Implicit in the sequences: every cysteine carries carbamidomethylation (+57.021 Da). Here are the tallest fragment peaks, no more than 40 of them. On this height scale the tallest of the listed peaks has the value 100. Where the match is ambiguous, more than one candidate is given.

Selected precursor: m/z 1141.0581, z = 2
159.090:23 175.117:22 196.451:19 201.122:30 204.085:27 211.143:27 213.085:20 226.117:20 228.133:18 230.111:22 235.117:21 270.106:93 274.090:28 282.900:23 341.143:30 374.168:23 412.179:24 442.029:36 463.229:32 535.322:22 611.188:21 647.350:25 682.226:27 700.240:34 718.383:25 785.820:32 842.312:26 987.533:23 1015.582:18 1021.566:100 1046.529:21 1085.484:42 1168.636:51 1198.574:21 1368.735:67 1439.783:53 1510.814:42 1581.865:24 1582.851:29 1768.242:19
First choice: EDDPGDAAAASLFPEFLGAFLK
How sure: very likely, 90%
Not ruled out: none close
Formula: C105H153N23O34; Theoretical neutral mass: 2280.0950 Da; Matched intensity: 47%; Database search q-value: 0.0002; Protein: Nuclear pore complex protein (NUP107, A0A671YE22); Position in protein: 131-152; Organism: Sparus aurata; Precursor neutral mass: 2280.102 Da; Order not fixed by the main ion series: E1-A7, A10-L12, P14-L17, G18-K22
Interpreted peaks: 230.11: AAS internal | 270.11: DPG internal | 341.14: PGDA internal | 374.17: FPE internal | 412.18: PGDAA internal | 535.32: y5 | 611.19: b6-H2O | 682.23: b7-H2O | 700.24: b7 | 842.31: b9 | 1021.57: y9 | 1168.64: y10 | 1439.78: y13 | 1510.81: y14 | 1581.87: y15

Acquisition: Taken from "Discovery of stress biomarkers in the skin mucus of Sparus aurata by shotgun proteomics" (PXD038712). Sample: Sparus aurata. Recorded for this sample: material: skin mucus; treatment: hypoxia. Digested with trypsin. Run on Q Exactive.